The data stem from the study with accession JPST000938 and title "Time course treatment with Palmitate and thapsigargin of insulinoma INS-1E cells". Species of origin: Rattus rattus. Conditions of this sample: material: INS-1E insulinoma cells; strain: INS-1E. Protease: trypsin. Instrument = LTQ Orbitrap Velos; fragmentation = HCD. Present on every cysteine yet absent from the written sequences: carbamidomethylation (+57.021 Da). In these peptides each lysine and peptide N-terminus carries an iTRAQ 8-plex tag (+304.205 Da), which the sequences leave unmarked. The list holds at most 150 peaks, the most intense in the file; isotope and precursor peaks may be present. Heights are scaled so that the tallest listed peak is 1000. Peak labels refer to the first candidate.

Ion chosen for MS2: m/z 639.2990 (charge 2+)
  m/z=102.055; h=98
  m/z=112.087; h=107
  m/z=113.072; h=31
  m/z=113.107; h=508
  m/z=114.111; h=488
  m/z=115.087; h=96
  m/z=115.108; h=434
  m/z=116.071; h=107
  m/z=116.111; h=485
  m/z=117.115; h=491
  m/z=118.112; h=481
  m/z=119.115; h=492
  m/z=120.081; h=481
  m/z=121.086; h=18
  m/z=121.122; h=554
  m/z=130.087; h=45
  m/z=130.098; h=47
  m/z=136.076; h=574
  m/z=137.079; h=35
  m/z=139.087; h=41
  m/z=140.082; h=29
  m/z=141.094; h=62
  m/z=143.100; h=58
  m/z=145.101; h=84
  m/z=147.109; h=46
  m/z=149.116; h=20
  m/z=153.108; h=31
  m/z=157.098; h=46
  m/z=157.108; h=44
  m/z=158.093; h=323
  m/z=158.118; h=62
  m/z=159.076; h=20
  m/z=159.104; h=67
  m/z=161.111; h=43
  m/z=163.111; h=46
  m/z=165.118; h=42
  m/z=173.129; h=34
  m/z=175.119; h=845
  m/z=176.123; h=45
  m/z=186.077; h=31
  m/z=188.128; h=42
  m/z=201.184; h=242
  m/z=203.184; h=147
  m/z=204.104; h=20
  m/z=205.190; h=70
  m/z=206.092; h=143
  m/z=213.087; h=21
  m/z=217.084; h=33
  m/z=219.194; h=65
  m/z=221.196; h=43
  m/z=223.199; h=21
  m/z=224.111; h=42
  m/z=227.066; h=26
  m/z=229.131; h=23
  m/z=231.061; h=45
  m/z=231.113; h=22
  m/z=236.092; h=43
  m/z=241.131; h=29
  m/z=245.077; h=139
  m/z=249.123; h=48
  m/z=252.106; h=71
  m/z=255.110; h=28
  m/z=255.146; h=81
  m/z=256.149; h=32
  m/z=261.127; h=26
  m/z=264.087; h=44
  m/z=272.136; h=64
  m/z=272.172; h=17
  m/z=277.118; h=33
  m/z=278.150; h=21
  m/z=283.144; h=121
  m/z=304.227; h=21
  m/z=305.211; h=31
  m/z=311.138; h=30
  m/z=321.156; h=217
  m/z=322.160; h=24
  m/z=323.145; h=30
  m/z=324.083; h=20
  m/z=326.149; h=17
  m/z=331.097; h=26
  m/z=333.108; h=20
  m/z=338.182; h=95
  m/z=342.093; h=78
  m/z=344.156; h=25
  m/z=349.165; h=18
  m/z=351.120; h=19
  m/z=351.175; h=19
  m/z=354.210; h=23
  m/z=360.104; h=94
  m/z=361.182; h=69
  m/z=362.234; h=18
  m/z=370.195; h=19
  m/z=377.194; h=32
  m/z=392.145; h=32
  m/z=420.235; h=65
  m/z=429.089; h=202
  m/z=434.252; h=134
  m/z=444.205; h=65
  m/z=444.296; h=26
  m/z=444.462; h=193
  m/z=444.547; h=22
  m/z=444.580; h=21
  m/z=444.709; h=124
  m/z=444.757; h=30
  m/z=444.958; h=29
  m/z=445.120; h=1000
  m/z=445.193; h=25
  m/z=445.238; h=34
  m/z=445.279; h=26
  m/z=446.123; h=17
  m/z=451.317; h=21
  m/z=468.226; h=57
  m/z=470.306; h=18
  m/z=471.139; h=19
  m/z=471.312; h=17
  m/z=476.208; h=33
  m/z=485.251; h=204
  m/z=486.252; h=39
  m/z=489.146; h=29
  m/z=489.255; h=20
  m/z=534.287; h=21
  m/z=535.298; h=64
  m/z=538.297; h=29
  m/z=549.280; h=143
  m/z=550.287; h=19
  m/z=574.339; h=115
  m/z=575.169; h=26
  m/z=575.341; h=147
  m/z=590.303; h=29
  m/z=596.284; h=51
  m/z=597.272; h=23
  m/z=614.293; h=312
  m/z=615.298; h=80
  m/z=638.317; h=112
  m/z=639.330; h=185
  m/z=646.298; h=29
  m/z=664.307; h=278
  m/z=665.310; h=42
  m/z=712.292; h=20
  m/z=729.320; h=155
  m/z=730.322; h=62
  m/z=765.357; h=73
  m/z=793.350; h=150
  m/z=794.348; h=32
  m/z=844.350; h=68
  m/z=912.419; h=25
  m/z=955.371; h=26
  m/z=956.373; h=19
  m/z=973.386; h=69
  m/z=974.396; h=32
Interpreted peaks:
immonium E: 102.06
immonium R-NH3: 112.09
reporter: 113.11
reporter: 114.11
reporter: 115.11
reporter: 116.11
reporter: 117.12
reporter: 118.11
reporter: 119.12
reporter: 121.12
immonium Y: 136.08
immonium Y M+1: 137.08
y1-H2O: 157.11
y1-NH3: 158.09
y1: 175.12
y1 M+1: 176.12
intact tag: 305.21
y2-NH3: 321.16
y2-NH3 M+1: 322.16
y2: 338.18
internal-DDE-H2O: 342.09
internal-DDE: 360.10
internal-DEF: 392.15
b1: 434.25
y3-NH3: 468.23
y3: 485.25
y3 M+1: 486.25
b2: 549.28
b2 M+1: 550.29
y4-H2O: 596.28
y4-NH3: 597.27
y4: 614.29
y4 M+1: 615.30
b3-H2O: 646.30
b3: 664.31
b3 M+1: 665.31
y5-NH3: 712.29
y5: 729.32
y5 M+1: 730.32
a4: 765.36
b4: 793.35
b4 M+1: 794.35
y6: 844.35
Sequence: EDDEFYR (0.99)
Mods: only the fixed ones | Monoisotopic mass: 1276.5879 Da | Matched intensity: 56% | Bonds covered: 6 of 6 | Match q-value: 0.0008 | Protein match: Beta-1,4-galactosyltransferase (B4galt7, A0A0G2K4C0) | Position in protein: 281-287 | Order not fixed by the main ion series: none